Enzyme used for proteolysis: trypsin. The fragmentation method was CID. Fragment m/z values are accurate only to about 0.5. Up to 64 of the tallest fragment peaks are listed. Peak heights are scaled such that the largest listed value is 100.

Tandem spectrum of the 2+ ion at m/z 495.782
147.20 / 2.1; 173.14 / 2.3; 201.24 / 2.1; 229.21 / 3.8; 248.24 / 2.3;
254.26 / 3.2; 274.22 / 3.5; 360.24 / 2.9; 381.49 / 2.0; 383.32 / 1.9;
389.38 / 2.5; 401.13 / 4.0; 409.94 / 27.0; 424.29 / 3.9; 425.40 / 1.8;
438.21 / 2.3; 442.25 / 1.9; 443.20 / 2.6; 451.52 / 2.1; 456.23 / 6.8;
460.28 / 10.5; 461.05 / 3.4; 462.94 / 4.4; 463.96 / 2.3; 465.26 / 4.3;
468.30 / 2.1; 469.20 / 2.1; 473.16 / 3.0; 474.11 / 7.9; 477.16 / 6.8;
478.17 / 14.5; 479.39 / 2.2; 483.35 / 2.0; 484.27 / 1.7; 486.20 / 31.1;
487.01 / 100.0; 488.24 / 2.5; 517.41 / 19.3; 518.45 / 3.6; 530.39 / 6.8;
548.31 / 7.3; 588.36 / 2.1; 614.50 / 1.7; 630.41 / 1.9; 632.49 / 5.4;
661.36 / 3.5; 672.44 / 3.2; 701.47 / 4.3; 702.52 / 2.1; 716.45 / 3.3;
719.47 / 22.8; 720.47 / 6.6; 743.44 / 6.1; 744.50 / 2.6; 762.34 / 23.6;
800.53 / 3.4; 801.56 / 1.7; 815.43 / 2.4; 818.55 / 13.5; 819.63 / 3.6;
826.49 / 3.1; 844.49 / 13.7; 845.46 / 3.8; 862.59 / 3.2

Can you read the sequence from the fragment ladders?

Charge 2+ and m/z 495.782 put the neutral mass of the precursor at 989.549 Da.

From a start of water plus a proton (19.018), the y ions read from the C-terminal end:
y1 147.20: +128.18 = K/Q
y2 248.24: +101.04 = T
y4 517.41: +269.17 = a mass that would fit L/I + R
y5 632.49: +115.08 = D
y6 719.47: +86.98 = S
y7 818.55: +99.08 = V
Delta (MH+ - last y): 172.01 = a mass that would fit A + T, or D + G

Start at 1.007 (a proton) and follow the b series from the N-terminus:
b2 173.14: +172.13 = a mass that would fit A + T, or D + G
b ion 630.41: +457.27 = residues not identified by this step
b ion 743.44: +113.03 = L/I
b ion 844.49: +101.05 = T
What remains between the final b ion and the whole peptide (MH+, less water)? 128.06 = K/Q

The complement of y 517.41 lies 156.26 from b 630.41: R

These singly charged ions give only part of the sequence: <172.13>VSDRLT(K/Q). L is written for L/I.

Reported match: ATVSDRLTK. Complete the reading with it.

Gap 172.13 -> AT (172.085)
Calculated mass 989.551 Da; observed 989.549 Da.

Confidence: firm, 99%
Peak labels: 147.20 (y1), 173.14 (b2), 248.24 (y2), 254.26 (b3-H2O), 409.94 (y7^2+), 456.23 (b5-H2O), 460.28 (y8^2+), 487.01 (parent-H2O^2+), 517.41 (y4), 518.45 (y4 isotope), 630.41 (b6), 632.49 (y5), 701.47 (y6-H2O), 719.47 (y6), 720.47 (y6 isotope), 743.44 (b7), 744.50 (b7 isotope), 800.53 (y7-H2O), 818.55 (y7), 819.63 (y7 isotope), 826.49 (b8-H2O), 844.49 (b8), 845.46 (b8 isotope)